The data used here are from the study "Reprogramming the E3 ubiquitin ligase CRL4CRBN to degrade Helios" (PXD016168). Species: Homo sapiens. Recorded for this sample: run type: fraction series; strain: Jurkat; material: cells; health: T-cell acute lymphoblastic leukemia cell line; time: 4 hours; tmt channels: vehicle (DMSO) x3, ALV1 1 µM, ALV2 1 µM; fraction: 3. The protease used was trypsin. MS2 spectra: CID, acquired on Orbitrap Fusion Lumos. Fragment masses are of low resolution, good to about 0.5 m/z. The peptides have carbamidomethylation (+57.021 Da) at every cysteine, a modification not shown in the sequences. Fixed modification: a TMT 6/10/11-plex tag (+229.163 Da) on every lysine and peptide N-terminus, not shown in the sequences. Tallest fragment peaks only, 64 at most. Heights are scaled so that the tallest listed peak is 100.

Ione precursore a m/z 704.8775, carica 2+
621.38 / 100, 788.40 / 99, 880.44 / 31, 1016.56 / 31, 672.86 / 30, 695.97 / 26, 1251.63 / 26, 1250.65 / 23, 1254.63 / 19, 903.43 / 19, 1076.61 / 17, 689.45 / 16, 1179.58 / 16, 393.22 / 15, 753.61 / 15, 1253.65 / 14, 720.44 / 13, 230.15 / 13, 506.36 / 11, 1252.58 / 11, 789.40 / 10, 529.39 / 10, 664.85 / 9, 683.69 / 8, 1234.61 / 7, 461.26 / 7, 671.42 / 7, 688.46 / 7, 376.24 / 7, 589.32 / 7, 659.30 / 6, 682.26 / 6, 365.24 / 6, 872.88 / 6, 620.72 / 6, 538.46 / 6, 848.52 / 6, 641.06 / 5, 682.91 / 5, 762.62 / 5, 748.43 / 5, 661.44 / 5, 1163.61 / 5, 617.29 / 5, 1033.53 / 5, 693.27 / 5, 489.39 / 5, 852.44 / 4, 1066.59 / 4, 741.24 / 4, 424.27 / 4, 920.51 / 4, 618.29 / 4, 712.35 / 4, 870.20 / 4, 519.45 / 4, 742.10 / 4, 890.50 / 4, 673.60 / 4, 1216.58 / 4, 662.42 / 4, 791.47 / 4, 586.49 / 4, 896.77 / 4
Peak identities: y5 529.39 | y6 +C 689.45 | y7 +V 788.40 | y8 +D 903.43 | y9 +L 1016.56 | b1 +Y 393.22 | b2 +L 506.36 | b3 +D 621.38 | b4 +V 720.44 | b5 +C 880.44 | b7 +PV 1076.61 | b8 +S 1163.61 | b9 +A 1234.61 | y6-H2O 671.42 | b9-H2O 1216.58 | a1 365.24 | a5 852.44 | precursor-H2O(2+) 695.97 | y7 13C 789.40
Peptide candidates:
1. YLDVCPVSAR: 99%
Theoretical neutral mass: 1407.7383 Da
Protein: Histone-lysine N-methyltransferase SETD1A (SETD1A, O15047)
Position in protein: 1510-1519
Protein's organism: Homo sapiens
Neutral mass: 1407.740 Da
Order taken from the database: P6-V7